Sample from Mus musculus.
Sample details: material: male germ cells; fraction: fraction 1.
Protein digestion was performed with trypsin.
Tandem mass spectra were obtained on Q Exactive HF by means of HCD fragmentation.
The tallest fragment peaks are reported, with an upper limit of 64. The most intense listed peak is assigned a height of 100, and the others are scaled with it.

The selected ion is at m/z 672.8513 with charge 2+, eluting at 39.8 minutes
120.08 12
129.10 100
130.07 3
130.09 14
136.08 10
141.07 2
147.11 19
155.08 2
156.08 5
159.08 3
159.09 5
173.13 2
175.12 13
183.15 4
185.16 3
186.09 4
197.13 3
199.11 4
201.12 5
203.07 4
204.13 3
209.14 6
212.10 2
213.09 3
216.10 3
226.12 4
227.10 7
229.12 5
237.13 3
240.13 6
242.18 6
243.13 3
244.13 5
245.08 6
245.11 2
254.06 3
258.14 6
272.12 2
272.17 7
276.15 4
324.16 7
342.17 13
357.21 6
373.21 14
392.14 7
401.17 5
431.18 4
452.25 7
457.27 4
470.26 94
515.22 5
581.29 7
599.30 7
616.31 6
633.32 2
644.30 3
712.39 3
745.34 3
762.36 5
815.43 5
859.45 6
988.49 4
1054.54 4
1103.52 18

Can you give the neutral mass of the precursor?
(m/z − 1.00728) × 2 = 1343.688 Da.

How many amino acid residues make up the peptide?
Peptide length = 11 residues.

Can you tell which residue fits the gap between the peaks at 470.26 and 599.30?
Spacing 129.04 -> glutamate (E), residue mass 129.04.

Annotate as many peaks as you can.
120.08 = imm F | 129.10 = y1-H2O | 130.09 = y1-NH3 | 147.11 = y1 | 199.11 = EP-CO internal | 227.10 = EP internal | 242.18 = b2 | 243.13 = LE internal | 244.13 = KD internal | 245.08 = DE internal | 258.14 = y2-H2O | 276.15 = y2 | 324.16 = EPP internal | 357.21 = b3 | 373.21 = y3 | 392.14 = DEF internal | 452.25 = y4-H2O | 470.26 = y4 | 581.29 = y5-H2O | 599.30 = y5 | 616.31 = y10++ | 633.32 = b5 | 712.39 = y6 | 859.45 = y7 | 988.49 = y8 | 1103.52 = y9

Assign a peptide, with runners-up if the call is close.
- IKDEFLEPPEK: 99%

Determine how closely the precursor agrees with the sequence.
The m/z calculates to 672.8559, so the error is -6.9 ppm.

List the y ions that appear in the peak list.
y1, y2, y3, y4, y5, y6, y7, y8, y9 and y10.

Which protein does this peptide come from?
RING finger protein 17 (Rnf17, Q99MV7), residues 802 to 812.